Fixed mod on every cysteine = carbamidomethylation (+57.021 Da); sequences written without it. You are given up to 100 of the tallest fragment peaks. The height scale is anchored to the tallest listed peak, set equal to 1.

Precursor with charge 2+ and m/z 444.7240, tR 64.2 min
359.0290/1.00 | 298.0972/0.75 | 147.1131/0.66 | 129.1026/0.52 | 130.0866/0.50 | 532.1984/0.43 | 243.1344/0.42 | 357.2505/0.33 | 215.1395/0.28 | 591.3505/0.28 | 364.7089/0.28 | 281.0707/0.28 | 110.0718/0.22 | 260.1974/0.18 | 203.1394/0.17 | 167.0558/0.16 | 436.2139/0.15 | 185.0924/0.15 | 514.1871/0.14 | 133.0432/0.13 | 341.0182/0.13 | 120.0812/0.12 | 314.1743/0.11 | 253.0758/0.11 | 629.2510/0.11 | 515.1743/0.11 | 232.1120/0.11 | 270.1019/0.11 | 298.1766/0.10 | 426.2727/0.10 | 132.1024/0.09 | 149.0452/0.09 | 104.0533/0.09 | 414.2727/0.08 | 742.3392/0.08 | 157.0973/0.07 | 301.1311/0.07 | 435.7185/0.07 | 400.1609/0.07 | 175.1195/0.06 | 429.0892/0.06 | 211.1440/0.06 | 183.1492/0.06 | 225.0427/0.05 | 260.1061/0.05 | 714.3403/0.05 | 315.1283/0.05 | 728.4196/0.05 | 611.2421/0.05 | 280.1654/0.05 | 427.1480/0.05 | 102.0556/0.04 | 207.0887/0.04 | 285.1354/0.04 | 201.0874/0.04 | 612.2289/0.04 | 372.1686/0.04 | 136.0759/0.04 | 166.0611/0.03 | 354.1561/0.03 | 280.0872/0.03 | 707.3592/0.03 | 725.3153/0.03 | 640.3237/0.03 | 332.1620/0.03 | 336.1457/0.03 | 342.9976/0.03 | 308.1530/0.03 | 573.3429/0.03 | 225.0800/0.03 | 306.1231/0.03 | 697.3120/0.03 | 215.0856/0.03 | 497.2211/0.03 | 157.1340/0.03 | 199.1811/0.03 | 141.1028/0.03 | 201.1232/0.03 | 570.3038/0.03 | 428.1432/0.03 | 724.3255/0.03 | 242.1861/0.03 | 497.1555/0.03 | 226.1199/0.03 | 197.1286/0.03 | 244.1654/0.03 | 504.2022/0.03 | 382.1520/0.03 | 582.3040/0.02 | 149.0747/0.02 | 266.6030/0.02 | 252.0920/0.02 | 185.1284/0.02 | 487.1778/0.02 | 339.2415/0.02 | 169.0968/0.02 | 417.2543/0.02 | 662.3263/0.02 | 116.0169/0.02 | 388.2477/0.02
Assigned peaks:
y1 +K	147.11
y2 +L	260.20
y3 +P	357.25
y5 +FS	591.35
y6++ +H	364.71
b2 +CH	298.10
b4 +FS	532.20
b4++	266.60
b5 +P	629.25
b5++	315.13
b6 +L	742.34
y1-H2O	129.10
y1-NH3	130.09
y2-H2O	242.19
y3-H2O	339.24
y4-H2O	426.27
y5-H2O	573.34
b2-H2O	280.09
b4-H2O	514.19
b5-H2O	611.24
b5-H2O++	306.12
b6-H2O	724.33
a1	133.04
a2	270.10
a4	504.20
a6	714.34
prec-H2O++	435.72
prec-NH3++	436.21
internal-SP-CO	157.10
internal-PL-CO	183.15
internal-SP	185.09
internal-PL	211.14
internal-SPL-H2O	280.17
internal-HF	285.14
internal-SPL	298.18
internal-FSP	332.16
internal-HFS-H2O	354.16
internal-HFS	372.17
imm(H)	110.07
imm(F)	120.08
Peptide: CHFSPLK, favoured, 70%; else CHFSPIK, outside chance, 25%
Leucine and isoleucine cannot be told apart here.
Observed mass: 887.433 Da

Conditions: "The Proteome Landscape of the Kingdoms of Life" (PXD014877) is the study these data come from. Sample details: organism: Gallus gallus; fraction: high-pH fraction 7. Proteins were proteolysed with trypsin. These are HCD spectra acquired on Q Exactive.